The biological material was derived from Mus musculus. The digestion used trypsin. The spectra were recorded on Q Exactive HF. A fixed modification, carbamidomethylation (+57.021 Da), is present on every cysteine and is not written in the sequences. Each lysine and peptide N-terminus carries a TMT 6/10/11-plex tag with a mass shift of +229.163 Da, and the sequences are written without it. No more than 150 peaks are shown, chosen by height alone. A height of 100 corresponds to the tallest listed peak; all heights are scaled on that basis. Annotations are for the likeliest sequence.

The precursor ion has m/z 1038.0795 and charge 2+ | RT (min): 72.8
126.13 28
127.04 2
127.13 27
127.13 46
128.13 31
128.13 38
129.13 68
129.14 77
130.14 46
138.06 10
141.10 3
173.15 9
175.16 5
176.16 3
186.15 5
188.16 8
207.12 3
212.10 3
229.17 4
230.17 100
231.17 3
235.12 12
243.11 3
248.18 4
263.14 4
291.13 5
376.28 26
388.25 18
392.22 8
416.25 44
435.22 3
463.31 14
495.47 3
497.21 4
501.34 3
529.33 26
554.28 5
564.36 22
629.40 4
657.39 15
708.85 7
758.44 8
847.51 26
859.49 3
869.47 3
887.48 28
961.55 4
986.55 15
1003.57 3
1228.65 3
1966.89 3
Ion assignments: 376.28 y1; 463.31 y2; 564.36 y3; 847.51 y6; 961.55 y7; 416.25 b1; 529.33 b2; 657.39 b3; 758.44 b4; 887.48 b5; 986.55 b6; 1228.65 b8; 869.47 b5-H2O; 388.25 a1; 501.34 a2; 629.40 a3; 859.49 a5; 212.10 internal NP; 243.11 internal QN; 230.17 whole tag; 126.13 reporter; 127.13 reporter; 127.13 reporter; 128.13 reporter; 128.13 reporter; 129.13 reporter; 129.14 reporter; 130.14 reporter; 231.17 whole tag iso1
Sequence: WLQTEVQNPSVTSK 0.99
Modifications: only the fixed ones
Formula: C87[13C]8H153N21[15N]2O28
Matched intensity: 87%
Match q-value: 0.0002
Species: Mus musculus
Observed mass: 2074.144 Da